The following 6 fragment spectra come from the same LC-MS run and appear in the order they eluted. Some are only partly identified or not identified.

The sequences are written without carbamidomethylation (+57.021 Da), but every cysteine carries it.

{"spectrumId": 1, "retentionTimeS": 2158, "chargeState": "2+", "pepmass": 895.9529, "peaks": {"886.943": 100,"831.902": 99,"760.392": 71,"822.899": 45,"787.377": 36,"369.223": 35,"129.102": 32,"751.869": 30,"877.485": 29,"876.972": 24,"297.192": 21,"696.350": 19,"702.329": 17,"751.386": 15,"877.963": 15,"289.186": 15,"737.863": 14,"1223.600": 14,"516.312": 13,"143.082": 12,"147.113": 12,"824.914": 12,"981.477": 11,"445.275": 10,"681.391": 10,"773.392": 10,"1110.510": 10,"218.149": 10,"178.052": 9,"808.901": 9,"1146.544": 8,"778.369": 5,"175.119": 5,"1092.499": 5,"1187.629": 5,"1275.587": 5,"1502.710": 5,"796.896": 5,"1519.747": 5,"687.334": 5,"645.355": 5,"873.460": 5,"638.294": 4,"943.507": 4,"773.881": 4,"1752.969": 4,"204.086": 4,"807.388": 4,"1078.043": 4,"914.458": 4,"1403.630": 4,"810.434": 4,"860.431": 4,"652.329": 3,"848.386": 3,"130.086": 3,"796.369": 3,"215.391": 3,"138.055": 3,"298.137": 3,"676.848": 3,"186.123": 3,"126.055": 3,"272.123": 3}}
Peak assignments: 147.113 = y1 +K; 218.149 = y2 +A; 289.186 = y3 +A; 445.275 = y5 +GV; 516.312 = y6 +A; 645.355 = y7 +E; 943.507 = y10 +AVQ; 1110.510 = y11 +E(+37.95); 1223.600 = y12 +I; 760.392 = y15++ +PAK; 824.914 = y16++ +E; 860.431 = y17++ +A; 143.082 = b2 +AA; 272.123 = b3 +E; 681.391 = b7; 848.386 = b8 +E(+37.95); 1146.544 = b11 +AVQ; 1275.587 = b12 +E; 638.294 = b12++; 1403.630 = b14 +AG; 702.329 = b14++; 1502.710 = b15 +V; 751.869 = b15++; 787.377 = b16++ +A; 822.899 = b17++ +A; 129.102 = y1-H2O; 130.086 = y1-NH3; 1092.499 = y11-H2O; 751.386 = y15-H2O++; 778.369 = b16-H2O++; 886.943 = parent-H2O++; 297.192 = internal PAK; 298.137 = internal AEP
Assignment: AAEPAKIEAVQEAGVAAK with a calcium ion in place of two protons (+37.947 Da); the site is not settled - 90%
Source protein: Uncharacterized protein (A0A7M7IMA8) | Species: Nasonia vitripennis

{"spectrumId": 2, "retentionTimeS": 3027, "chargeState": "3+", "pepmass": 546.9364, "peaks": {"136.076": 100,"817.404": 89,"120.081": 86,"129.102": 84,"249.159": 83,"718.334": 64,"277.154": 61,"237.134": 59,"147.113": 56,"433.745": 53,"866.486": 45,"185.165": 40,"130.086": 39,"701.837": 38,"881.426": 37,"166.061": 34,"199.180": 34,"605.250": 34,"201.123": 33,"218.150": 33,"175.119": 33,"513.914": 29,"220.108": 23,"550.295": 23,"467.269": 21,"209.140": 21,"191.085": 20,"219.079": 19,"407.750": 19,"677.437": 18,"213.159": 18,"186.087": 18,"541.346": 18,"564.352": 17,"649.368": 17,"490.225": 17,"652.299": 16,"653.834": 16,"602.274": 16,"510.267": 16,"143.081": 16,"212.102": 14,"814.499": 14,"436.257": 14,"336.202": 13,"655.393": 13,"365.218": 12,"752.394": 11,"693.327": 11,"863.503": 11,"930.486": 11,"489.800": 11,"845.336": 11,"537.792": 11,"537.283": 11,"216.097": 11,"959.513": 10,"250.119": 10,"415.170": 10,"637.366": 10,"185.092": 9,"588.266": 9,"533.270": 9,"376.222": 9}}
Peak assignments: 147.113 = y1 +K; 218.150 = y2 +A; 365.218 = y3 +F; 436.257 = y4 +A; 550.295 = y5 +N; 649.368 = y6 +V; 652.299 = y11++; 701.837 = y12++ +V; 513.914 = y13+++ +H; 237.134 = b2 +VH; 336.202 = b3 +V; 602.274 = b10++; 129.102 = y1-H2O; 130.086 = y1-NH3; 201.123 = y2-NH3; 533.270 = y5-NH3; 693.327 = y12-NH3++; 209.140 = a2; 120.081 = F immonium
Assignment: VHVNQDQFVNAFAK, carrying a sodium ion in place of a proton (+21.982 Da) at an undetermined site - 90%
Source protein: Uncharacterized protein (A0A7M7G0T6) | Species: Nasonia vitripennis

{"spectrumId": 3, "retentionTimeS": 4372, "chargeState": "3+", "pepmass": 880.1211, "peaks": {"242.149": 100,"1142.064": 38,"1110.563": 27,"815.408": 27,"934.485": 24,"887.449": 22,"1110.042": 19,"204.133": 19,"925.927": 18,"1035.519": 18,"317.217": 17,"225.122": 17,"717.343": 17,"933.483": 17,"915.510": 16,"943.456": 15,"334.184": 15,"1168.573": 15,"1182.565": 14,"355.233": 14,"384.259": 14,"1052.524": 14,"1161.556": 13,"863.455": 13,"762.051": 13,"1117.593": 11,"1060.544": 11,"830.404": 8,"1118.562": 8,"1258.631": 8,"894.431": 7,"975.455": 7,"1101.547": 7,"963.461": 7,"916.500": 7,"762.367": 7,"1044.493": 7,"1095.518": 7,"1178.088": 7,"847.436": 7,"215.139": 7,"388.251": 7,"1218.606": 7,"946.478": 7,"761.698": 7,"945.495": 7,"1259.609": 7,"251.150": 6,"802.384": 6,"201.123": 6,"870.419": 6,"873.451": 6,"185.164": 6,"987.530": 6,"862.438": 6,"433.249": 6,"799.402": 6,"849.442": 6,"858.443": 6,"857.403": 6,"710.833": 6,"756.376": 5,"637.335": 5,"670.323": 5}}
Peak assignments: 204.133 = y2 +GK; 317.217 = y3 +L; 388.251 = y4 +A; 863.455 = y8; 934.485 = y9 +A; 1035.519 = y10 +T; 1182.565 = y11 +M(+15.99); 710.833 = y13++ +TH; 925.927 = y17++; 975.455 = y18++ +V; 1142.064 = y21++ +PVH; 799.402 = y22+++ +I; 242.149 = b2 +LQ; 355.233 = b3 +I; 1118.562 = y11-CH4SO; 225.122 = b2-NH3; 858.443 = parent-CH4SO+++; 334.184 = internal PVH
Assignment: LQIPVHVFGPETHM(+15.99)TAICAMALGK via the M+1 peak - 99%
Modified residues: oxidation on M14 | Source protein: ATP-citrate synthase (100119651, A0A7M7H182) | Species: Nasonia vitripennis

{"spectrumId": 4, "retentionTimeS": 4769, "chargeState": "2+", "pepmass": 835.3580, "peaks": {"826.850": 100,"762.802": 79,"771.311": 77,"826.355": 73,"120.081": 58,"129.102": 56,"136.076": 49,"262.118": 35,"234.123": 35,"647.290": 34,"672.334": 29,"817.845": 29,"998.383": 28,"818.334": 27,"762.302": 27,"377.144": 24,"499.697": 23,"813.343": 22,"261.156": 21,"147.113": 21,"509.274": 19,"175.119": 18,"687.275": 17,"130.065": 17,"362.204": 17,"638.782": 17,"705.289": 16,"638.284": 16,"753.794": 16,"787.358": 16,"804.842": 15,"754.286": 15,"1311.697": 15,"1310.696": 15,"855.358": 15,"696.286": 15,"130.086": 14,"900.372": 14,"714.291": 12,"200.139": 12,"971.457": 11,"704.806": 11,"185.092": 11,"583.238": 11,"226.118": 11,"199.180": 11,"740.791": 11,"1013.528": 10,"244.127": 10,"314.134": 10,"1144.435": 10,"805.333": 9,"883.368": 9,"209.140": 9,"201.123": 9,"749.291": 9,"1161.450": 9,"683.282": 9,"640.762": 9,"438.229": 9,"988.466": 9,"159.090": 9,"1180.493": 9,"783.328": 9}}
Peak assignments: none made
Assignment: unassigned

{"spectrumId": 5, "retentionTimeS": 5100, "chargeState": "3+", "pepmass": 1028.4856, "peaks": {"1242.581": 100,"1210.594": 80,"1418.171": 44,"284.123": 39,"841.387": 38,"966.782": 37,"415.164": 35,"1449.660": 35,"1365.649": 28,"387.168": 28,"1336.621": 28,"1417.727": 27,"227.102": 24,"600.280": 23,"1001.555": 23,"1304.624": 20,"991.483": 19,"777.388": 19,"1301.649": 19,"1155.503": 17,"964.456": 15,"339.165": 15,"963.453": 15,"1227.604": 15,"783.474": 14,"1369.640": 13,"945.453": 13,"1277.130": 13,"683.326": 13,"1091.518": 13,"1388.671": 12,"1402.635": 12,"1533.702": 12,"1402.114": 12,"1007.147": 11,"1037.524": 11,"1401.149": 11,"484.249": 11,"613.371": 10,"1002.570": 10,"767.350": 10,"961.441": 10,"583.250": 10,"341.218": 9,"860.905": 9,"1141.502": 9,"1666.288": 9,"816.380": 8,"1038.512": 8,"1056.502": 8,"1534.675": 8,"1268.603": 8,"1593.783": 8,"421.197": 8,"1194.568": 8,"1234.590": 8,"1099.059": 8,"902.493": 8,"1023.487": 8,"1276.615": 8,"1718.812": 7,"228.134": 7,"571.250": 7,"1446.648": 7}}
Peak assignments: none made
Assignment: unassigned

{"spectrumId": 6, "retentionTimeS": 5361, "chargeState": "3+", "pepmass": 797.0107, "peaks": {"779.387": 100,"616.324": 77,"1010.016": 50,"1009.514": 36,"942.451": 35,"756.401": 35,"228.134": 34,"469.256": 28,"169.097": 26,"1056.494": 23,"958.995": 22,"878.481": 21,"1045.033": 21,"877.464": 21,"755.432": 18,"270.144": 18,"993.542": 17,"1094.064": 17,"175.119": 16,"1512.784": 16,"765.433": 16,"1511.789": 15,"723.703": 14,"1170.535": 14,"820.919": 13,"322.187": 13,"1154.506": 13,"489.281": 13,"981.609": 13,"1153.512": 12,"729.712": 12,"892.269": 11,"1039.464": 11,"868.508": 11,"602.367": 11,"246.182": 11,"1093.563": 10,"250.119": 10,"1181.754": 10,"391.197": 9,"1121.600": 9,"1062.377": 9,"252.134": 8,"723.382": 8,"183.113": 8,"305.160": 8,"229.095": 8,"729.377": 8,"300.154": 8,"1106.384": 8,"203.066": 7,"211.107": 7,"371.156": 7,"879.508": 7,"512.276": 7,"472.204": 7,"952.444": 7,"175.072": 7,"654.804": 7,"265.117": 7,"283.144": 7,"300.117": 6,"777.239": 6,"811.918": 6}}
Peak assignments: 175.119 = y1 +R; 322.187 = y2 +F; 469.256 = y3 +F; 616.324 = y4 +F; 779.387 = y5 +Y; 942.451 = y6 +Y; 1056.494 = y7 +N; 1170.535 = y8 +N; 228.134 = b2 +LN; 391.197 = b3 +Y; 305.160 = y2-NH3; 300.154 = y4-NH3++; 1039.464 = y7-NH3; 1153.512 = y8-NH3; 211.107 = b2-NH3; 1154.506 = y8-NH3 isotope
Assignment: LNYFTEDIGLNNYYFFFR + an iron(III) ion in place of three protons (+52.911 Da) (site open) - 90%
Source protein: Uncharacterized protein (100118565, A0A7M6UW47) | Species: Nasonia vitripennis

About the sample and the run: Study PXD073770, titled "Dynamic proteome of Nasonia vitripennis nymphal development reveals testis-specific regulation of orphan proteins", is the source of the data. This sample is of Nasonia vitripennis origin. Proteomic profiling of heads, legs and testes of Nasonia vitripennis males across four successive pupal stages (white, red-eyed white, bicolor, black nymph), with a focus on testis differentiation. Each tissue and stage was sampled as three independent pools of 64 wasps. Protein cleavage by trypsin. MS instrument: Q Exactive HF.